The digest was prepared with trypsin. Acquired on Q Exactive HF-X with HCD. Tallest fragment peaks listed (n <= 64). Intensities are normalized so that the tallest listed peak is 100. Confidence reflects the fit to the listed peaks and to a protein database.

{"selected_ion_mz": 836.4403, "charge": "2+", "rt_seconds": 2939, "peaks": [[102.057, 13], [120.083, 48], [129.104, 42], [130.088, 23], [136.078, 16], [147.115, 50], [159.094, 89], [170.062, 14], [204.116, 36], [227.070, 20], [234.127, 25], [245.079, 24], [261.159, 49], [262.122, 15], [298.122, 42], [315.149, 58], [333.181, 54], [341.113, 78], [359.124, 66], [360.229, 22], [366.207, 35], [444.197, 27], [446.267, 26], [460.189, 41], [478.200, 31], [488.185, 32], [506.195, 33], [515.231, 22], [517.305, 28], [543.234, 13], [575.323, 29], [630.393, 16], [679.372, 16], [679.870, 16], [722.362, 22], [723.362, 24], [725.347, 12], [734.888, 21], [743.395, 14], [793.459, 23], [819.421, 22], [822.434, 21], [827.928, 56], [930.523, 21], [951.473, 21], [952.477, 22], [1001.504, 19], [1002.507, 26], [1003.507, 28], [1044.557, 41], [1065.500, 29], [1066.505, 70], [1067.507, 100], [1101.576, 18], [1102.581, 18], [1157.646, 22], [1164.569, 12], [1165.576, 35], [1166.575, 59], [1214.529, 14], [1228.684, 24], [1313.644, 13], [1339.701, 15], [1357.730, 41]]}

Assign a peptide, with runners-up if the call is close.
WQEAINHYLALGEK
Confidence in the match: 99%

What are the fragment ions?
147.115	y(1)
333.181	y(3)
446.267	y(4)
517.305	y(5)
630.393	y(6)
793.459	y(7)
930.523	y(8)
1044.557	y(9)
1157.646	y(10)
1228.684	y(11)
1357.730	y(12)
679.372	y(12)++
743.395	y(13)++
315.149	b(2)
444.197	b(3)
515.231	b(4)
1339.701	b(11)
129.104	y(1)-H2O
130.088	y(1)-NH3
734.888	y(13)-NH3++
298.122	b(2)-NH3
827.928	p-NH3++
102.057	immonium E
136.078	immonium Y
159.094	immonium W
679.870	y(12)++ isotope
Further peaks fit a co-eluting peptide: EDNFVDEVM(ox)SQVNK [z=2] - b(2) 245.079, y(2) 261.159, b(3) 359.124, y(3) 360.229, b(4) 506.195, y(5) 575.323, y(6) 722.362, y(9) 1065.500, y(10) 1164.569